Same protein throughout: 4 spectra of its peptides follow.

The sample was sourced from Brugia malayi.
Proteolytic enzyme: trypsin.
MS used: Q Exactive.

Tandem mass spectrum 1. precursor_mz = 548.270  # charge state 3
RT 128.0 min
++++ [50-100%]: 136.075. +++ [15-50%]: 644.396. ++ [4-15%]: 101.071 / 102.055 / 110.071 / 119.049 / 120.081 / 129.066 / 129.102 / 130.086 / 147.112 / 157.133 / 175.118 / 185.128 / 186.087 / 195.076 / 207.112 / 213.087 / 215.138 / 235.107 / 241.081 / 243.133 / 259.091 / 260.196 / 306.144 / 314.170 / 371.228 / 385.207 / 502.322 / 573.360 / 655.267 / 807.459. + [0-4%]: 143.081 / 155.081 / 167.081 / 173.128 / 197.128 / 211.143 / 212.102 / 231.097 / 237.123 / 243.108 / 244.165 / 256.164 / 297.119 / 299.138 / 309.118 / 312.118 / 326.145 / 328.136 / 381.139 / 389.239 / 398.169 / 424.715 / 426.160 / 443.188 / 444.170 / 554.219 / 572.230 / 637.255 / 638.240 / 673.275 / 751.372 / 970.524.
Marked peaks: 147.112 -> y1 +K, 260.196 -> y2 +I, 389.239 -> y3 +E, 502.322 -> y4 +L, 573.360 -> y5 +A, 644.396 -> y6 +A, 807.459 -> y7 +Y, 970.524 -> y8 +Y, 259.091 -> b2 +EE, 444.170 -> b4 +AN, 572.230 -> b5 +Q, 673.275 -> b6 +T, 129.102 -> y1-H2O, 130.086 -> y1-NH3, 371.228 -> y3-H2O, 241.081 -> b2-H2O, 312.118 -> b3-H2O, 426.160 -> b4-H2O, 554.219 -> b5-H2O, 655.267 -> b6-H2O, 102.055 -> a1, 231.097 -> a2, 143.081 -> int(AA), 157.133 -> int(AL-CO), 185.128 -> int(AL), 186.087 -> int(AN), 207.112 -> int(YA-CO), 215.138 -> int(LE-CO), 235.107 -> int(YA), 243.108 -> int(NQ), 243.133 -> int(LE), 256.164 -> int(AAL), 306.144 -> int(YAA), 314.170 -> int(ALE), 385.207 -> int(AALE), 398.169 -> int(YYA), 443.188 -> int(EANQ), 101.071 -> immonium Q, 136.075 -> immonium Y
Candidate: EEANQTYYAALEIK
ID confidence: 0.99
Close rivals: none close

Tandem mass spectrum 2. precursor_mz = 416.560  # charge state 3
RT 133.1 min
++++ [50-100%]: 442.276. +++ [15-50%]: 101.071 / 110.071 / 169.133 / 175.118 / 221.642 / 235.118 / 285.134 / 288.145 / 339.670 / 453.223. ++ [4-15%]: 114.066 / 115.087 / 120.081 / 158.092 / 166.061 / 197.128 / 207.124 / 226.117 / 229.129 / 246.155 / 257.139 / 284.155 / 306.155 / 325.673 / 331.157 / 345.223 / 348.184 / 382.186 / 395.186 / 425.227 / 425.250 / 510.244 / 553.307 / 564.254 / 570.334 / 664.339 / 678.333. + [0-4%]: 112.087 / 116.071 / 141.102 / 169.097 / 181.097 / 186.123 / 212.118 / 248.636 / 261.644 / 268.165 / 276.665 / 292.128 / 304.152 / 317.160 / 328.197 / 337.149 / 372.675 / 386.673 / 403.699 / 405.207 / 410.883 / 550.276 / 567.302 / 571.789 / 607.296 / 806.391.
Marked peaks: 175.118 -> y1 +R, 246.155 -> y2 +A, 345.223 -> y3 +V, 442.276 -> y4 +P, 221.642 -> y4++, 570.334 -> y5 +Q, 169.097 -> b2 +AP, 306.155 -> b3 +H, 453.223 -> b4 +F, 550.276 -> b5 +P, 678.333 -> b6 +Q, 339.670 -> b6++, 806.391 -> b7 +Q, 403.699 -> b7++, 158.092 -> y1-NH3, 229.129 -> y2-NH3, 328.197 -> y3-NH3, 425.250 -> y4-NH3, 553.307 -> y5-NH3, 288.145 -> b3-H2O, 331.157 -> b6-NH3++, 395.186 -> b7-NH3++, 141.102 -> a2, 425.227 -> a4, 410.883 -> prec-NH3+++, 169.133 -> int(PV-CO), 197.128 -> int(PV), 207.124 -> int(PH-CO), 226.117 -> int(PQ), 235.118 -> int(PH), 257.139 -> int(HF-CO), 268.165 -> int(PVA), 285.134 -> int(HF), 382.186 -> int(PHF), 510.244 -> int(HFPQ), 607.296 -> int(PHFPQ), 101.071 -> immonium Q, 110.071 -> immonium H, 112.087 -> immonium R-NH3, 120.081 -> immonium F
Candidate: APHFPQQPVAR
ID confidence: 0.99
Close rivals: none close

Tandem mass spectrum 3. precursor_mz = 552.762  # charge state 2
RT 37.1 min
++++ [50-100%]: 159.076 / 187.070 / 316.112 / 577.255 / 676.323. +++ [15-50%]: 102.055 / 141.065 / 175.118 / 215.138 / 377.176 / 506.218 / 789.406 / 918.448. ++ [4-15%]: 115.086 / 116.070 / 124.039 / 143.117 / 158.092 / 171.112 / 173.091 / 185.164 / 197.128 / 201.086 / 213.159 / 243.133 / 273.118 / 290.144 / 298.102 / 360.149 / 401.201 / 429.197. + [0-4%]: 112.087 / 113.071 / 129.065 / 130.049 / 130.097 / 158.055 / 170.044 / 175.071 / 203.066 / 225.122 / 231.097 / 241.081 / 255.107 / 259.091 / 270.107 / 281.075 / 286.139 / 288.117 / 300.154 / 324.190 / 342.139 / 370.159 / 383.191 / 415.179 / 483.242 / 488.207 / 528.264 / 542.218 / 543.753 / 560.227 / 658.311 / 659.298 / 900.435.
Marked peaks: 175.118 -> y1 +R, 290.144 -> y2 +D, 377.176 -> y3 +S, 506.218 -> y4 +E, 577.255 -> y5 +A, 676.323 -> y6 +V, 789.406 -> y7 +I, 918.448 -> y8 +E, 187.070 -> b2 +GE, 316.112 -> b3 +E, 429.197 -> b4 +I, 528.264 -> b5 +V, 158.092 -> y1-NH3, 273.118 -> y2-NH3, 360.149 -> y3-NH3, 488.207 -> y4-H2O, 560.227 -> y5-NH3, 658.311 -> y6-H2O, 659.298 -> y6-NH3, 900.435 -> y8-H2O, 298.102 -> b3-H2O, 159.076 -> a2, 288.117 -> a3, 401.201 -> a4, 543.753 -> prec-H2O++, 143.117 -> int(VA-CO), 171.112 -> int(VA), 173.091 -> int(AE-CO), 175.071 -> int(SD-CO), 185.164 -> int(IV-CO), 201.086 -> int(AE), 203.066 -> int(SD), 213.159 -> int(IV), 215.138 -> int(EI-CO), 225.122 -> int(EI-H2O), 231.097 -> int(EE-CO), 241.081 -> int(EE-H2O), 243.133 -> int(EI), 259.091 -> int(EE), 300.154 -> int(VAE), 102.055 -> immonium E, 112.087 -> immonium R-NH3
Candidate: GEEIVAESDR
ID confidence: 0.99
Close rivals: none close

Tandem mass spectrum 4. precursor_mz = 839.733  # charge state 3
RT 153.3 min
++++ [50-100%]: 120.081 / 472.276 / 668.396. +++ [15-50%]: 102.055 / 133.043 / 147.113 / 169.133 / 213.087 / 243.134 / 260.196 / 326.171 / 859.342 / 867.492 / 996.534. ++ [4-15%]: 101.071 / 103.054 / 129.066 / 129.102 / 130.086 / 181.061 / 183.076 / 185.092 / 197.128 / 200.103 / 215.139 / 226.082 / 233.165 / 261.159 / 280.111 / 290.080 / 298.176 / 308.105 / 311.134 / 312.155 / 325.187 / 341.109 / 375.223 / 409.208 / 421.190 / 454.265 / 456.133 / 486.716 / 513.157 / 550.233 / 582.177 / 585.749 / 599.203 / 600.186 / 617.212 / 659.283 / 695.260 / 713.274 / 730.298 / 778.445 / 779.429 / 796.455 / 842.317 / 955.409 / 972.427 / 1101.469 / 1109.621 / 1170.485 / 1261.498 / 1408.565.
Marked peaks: 147.113 -> y1 +K, 260.196 -> y2 +I, 375.223 -> y3 +D, 472.276 -> y4 +P, 668.396 -> y6 +PV, 796.455 -> y7 +Q, 867.492 -> y8 +A, 996.534 -> y9 +E, 1109.621 -> y10 +L, 617.212 -> b6, 730.298 -> b7 +L, 859.342 -> b8 +E, 972.427 -> b9 +L, 1101.469 -> b10 +E, 1261.498 -> b11 +C(+57.02), 1408.565 -> b12 +F, 129.102 -> y1-H2O, 130.086 -> y1-NH3, 454.265 -> y4-H2O, 778.445 -> y7-H2O, 779.429 -> y7-NH3, 226.082 -> b2-NH3, 341.109 -> b3-NH3, 456.133 -> b4-NH3, 513.157 -> b5-NH3, 599.203 -> b6-H2O, 600.186 -> b6-NH3, 713.274 -> b7-NH3, 842.317 -> b8-NH3, 101.071 -> a1, 169.133 -> int(PV-CO), 185.092 -> int(PD-CO), 197.128 -> int(PV), 200.103 -> int(AQ), 213.087 -> int(PD), 215.139 -> int(LE-CO), 233.165 -> int(FL-CO), 243.134 -> int(LE), 261.159 -> int(FL), 280.111 -> int(C(+57.02)F-CO), 290.080 -> int(EC(+57.02)), 308.105 -> int(C(+57.02)F), 312.155 -> int(VPD), 325.187 -> int(QPV), 326.171 -> int(PDI), 409.208 -> int(PVPD), 421.190 -> int(C(+57.02)FL), 550.233 -> int(LEC(+57.02)F), 102.055 -> immonium E, 120.081 -> immonium F, 133.043 -> immonium C(cam)
Candidate: QNDDGSLELEC(+57.02)FLEAQPVPDIK
ID confidence: 0.99
Close rivals: none close

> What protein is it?
BMA-DIM-1 (bma-dim-1, A0A0K0J5A2).

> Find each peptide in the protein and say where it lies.
APHFPQQPVAR (6-16), QNDDGSLELECFLEAQPVPDIK (17-38), GEEIVAESDR (142-151), EEANQTYYAALEIK (158-171).

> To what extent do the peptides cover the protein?
Sequence coverage is 18% (57 of 321 residues).